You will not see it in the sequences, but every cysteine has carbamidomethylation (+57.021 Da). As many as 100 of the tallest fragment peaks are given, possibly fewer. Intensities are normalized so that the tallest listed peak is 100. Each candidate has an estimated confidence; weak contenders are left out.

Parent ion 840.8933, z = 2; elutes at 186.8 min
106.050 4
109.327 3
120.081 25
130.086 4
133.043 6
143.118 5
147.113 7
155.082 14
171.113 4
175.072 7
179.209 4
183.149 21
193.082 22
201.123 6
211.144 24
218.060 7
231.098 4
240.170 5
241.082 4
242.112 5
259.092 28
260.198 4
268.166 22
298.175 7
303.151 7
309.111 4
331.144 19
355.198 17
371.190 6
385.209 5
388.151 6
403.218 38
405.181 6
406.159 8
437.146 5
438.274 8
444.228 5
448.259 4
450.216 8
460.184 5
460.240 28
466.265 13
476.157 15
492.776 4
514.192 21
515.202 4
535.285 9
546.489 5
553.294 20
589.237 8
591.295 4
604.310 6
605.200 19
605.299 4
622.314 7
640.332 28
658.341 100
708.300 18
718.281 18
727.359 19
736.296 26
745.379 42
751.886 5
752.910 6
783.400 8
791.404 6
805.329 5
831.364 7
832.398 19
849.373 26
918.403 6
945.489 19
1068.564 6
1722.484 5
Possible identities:
1. EEFCGLLSSPTGPLSS (99%)
Modified residues: only the fixed ones | Calculated mass: 1679.7713 Da | Mass error: +0.5 ppm | Protein match: IgGFc-binding protein (FCGBP, Q9Y6R7) | Organism: Homo sapiens | Order not shown by the fragments: C4-L6, P10-T11, P13-L14
Matched peaks:
658.341  y7
745.379  y8
403.218  y4
460.240  y5
259.092  b2
640.332  y7-18
849.373  b7
736.296  b6
120.081  imm F
211.144  int PL
268.166  int GPL
193.082  y2
183.149  int PL-28
553.294  int PTGPLS
331.144  int CGL
945.489  y10
605.200  b5-18
727.359  y8-18
832.398  y9
708.300  a6
718.281  b6-18
355.198  int GPLS
155.082  int GP
466.265  int PTGPL
406.159  b3
298.175  int PLS
175.072  y2-18
831.364  b7-18
218.060  int CG
201.123  int LS
133.043  imm C(cam)
918.403  b8-18
388.151  b3-18
143.118  int GL-28
385.209  y4-18
437.146  int EFC
444.228  int CGLL
231.098  a2
241.082  b2-18
106.050  y1
171.113  int GL

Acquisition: Origin (species): Homo sapiens. Ion dissociation was performed by HCD.